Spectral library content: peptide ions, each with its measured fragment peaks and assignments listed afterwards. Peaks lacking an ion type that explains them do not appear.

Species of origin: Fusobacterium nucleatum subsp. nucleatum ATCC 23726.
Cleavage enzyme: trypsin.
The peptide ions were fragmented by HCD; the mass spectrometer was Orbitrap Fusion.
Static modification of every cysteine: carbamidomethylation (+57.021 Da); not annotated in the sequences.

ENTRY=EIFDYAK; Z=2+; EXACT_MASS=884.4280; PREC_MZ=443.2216
|Product m/z|RA|annotation|
|:-:|:-:|:-:|
|102.05|67|a1|
|120.08|1000|immonium F|
|129.10|251|y1-18|
|130.09|149|y1-17|
|136.08|383|immonium Y|
|147.11|377|y1|
|200.14|79|y2-18|
|207.11|58|internal YA-28|
|215.14|609|a2|
|218.15|518|y2|
|225.12|51|b2-18|
|235.11|142|internal YA|
|243.14|29|b2|
|251.10|118|internal DY-28|
|263.10|308|internal FD|
|279.10|144|internal DY|
|350.14|44|internal DYA|
|381.21|473|y3|
|426.17|214|internal FDY|
|478.23|37|y4-18|
|479.22|43|y4-17|
|496.24|471|y4|
|643.31|375|y5|
END
Match confidence: very high